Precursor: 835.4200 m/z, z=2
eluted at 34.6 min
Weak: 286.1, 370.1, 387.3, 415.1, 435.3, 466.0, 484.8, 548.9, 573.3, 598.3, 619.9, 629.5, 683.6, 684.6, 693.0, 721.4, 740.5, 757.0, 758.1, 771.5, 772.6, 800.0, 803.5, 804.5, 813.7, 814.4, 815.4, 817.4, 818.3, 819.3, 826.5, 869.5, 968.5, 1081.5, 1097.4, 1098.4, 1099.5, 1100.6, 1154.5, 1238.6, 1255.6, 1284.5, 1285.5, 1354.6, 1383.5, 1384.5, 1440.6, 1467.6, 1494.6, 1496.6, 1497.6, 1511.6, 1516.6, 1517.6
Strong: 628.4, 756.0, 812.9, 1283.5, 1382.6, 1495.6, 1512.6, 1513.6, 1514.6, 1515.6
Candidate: C[Nethylmaleimide]GEPC[Nethylmaleimide]K[TMT6plex]GEVLR, very high
Monoisotopic mass: 1668.8167 Da
Precursor error: +5.3 ppm
Intensity explained: 43%
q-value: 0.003
Fragment ions: 387.3 y3, 573.3 y5, 1255.6 y8, 628.4 y8^2, 693.0 y9^2, 721.4 y10^2, 286.1 b2, 415.1 b3, 1097.4 b6, 1154.5 b7, 1283.5 b8, 1382.6 b9, 1495.6 b10, 370.1 y3-NH3, 1238.6 y8-NH3, 1354.6 a9, 1467.6 a10, 826.5 parent-H2O^2, 1098.4 b6 iso1, 1284.5 b8 iso1, 1383.5 b9 iso1, 1496.6 b10 iso1

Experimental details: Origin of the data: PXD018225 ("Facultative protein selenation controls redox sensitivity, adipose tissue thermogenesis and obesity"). Origin (species): Mus musculus. Digest: trypsin. How were the spectra acquired? On LTQ Orbitrap Velos, using CID. Expect fragment mass errors of up to 0.5 m/z.